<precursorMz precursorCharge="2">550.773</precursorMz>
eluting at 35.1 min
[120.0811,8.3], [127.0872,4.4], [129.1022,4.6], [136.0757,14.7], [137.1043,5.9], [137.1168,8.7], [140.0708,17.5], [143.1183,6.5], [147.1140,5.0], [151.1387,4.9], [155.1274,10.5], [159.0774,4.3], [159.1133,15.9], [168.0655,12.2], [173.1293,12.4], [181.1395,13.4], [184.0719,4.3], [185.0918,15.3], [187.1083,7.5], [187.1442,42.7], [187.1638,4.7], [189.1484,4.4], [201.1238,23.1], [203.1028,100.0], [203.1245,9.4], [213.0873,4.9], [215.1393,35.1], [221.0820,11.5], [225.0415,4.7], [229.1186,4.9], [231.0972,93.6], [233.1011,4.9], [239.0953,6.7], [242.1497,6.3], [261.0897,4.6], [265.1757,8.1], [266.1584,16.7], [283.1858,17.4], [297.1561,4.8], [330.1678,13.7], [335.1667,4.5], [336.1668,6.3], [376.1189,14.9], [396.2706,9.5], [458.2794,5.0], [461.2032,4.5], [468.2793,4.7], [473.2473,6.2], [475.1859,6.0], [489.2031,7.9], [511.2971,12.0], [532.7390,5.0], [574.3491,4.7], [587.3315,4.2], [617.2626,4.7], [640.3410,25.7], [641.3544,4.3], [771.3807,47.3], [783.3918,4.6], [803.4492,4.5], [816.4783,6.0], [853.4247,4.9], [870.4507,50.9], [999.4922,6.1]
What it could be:
* TEVMEDLQK[+8.0142] | 99%
Elemental formula: C39[13C]6H77N9[15N]2O18S; Theoretical neutral mass: 1099.5311 Da; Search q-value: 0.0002; Organism: Homo sapiens; Precursor neutral mass: 1099.531 Da; Order not shown by the fragments: none
Peak assignments:
[120.0811,8.3] "unknown", [127.0872,4.4] "unknown", [129.1022,4.6] "unknown", [136.0757,14.7] "unknown", [137.1043,5.9] "unknown", [137.1168,8.7] "y1-H2O+", [140.0708,17.5] "unknown", [143.1183,6.5] "unknown", [147.1140,5.0] "unknown", [151.1387,4.9] "unknown", [155.1274,10.5] "y1+", [159.0774,4.3] "unknown", [159.1133,15.9] "unknown", [168.0655,12.2] "unknown", [173.1293,12.4] "unknown", [181.1395,13.4] "unknown", [184.0719,4.3] "unknown", [185.0918,15.3] "unknown", [187.1083,7.5] "unknown", [187.1442,42.7] "unknown", [187.1638,4.7] "unknown", [189.1484,4.4] "unknown", [201.1238,23.1] "internal-EV-CO", [203.1028,100.0] "a2+", [203.1245,9.4] "unknown", [213.0873,4.9] "b2-H2O+", [215.1393,35.1] "unknown", [221.0820,11.5] "unknown", [225.0415,4.7] "unknown", [229.1186,4.9] "internal-EV", [231.0972,93.6] "b2+", [233.1011,4.9] "unknown", [239.0953,6.7] "unknown", [242.1497,6.3] "internal-LQ", [261.0897,4.6] "internal-ME", [265.1757,8.1] "y2-H2O+", [266.1584,16.7] "y2-NH3+", [283.1858,17.4] "y2+", [297.1561,4.8] "unknown", [330.1678,13.7] "b3+", [335.1667,4.5] "unknown", [336.1668,6.3] "unknown", [376.1189,14.9] "internal-MED", [396.2706,9.5] "y3+", [458.2794,5.0] "unknown", [461.2032,4.5] "b4+", [468.2793,4.7] "unknown", [473.2473,6.2] "unknown", [475.1859,6.0] "internal-VMED", [489.2031,7.9] "internal-EVME", [511.2971,12.0] "y4+", [532.7390,5.0] "unknown", [574.3491,4.7] "unknown", [587.3315,4.2] "unknown", [617.2626,4.7] "unknown", [640.3410,25.7] "y5+", [641.3544,4.3] "unknown", [771.3807,47.3] "y6+", [783.3918,4.6] "unknown", [803.4492,4.5] "unknown", [816.4783,6.0] "unknown", [853.4247,4.9] "y7-NH3+", [870.4507,50.9] "y7+", [999.4922,6.1] "y8+"

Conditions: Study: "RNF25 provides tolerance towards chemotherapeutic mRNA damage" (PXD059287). The analysed material came from Homo sapiens. Recorded for this sample: strain: HAP1; material: cells; dose: 5 µM; time: 4 hours; extract: diGly (ubiquitin remnant) peptide enrichment. Digestion: trypsin. Tandem mass spectra were obtained on Q Exactive Plus by means of HCD fragmentation.